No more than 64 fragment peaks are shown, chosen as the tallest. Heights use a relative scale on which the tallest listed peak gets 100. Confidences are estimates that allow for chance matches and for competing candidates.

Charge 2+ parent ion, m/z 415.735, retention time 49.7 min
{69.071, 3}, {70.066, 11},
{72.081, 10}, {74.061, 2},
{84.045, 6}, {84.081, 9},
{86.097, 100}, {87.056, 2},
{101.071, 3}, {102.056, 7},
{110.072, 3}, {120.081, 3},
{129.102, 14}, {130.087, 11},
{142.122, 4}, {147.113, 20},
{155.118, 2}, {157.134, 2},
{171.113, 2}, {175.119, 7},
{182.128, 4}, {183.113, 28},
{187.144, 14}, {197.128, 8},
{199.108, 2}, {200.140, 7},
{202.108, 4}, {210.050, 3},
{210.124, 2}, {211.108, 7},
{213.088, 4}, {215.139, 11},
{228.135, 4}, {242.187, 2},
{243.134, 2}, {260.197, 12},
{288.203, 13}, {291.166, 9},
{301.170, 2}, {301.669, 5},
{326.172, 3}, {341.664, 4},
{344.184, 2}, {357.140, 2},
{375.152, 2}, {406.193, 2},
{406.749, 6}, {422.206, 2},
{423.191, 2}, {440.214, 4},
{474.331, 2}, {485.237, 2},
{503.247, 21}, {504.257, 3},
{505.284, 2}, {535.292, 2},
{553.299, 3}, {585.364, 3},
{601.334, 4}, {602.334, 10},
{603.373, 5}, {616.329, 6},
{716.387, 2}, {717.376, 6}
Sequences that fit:
1. ITLPDGSK (confidence 0.99)
Chemical formula: C36H63N9O13
Calculated monoisotopic mass: 829.4545 Da
Bond coverage: 6 of 7
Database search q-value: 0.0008
From protein: V-type proton ATPase subunit B 1 (vha-12, Q19626)
Location: 56-63
Taxon: Caenorhabditis elegans
Residues whose order the peaks leave open: G6-S7
Peaks accounted for:
- immonium L/I, 86.097
- y5, 503.247
- y1, 147.113
- a2, 187.144
- y1-H2O, 129.102
- y1-NH3, 130.087
- immonium P, 70.066
- b2, 215.139
- immonium K-NH3, 84.081
- y3, 291.166
- b2-H2O, 197.128
- y6, 616.329
- y7, 717.376
- internal PD, 213.088
- internal LPD, 326.172
- y5-H2O, 485.237
- immonium T, 74.061
- y4, 406.193
- internal PDGS, 357.140

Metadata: Species listed for the study: Caenorhabditis elegans and Homo sapiens. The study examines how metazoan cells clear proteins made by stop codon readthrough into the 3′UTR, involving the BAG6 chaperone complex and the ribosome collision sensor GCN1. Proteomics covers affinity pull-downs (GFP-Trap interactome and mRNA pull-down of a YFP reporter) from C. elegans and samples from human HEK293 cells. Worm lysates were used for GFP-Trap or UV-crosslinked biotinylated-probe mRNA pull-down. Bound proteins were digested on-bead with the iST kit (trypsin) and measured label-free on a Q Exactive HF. The protease used was trypsin. Acquisition details: instrument Q Exactive HF, fragmentation HCD.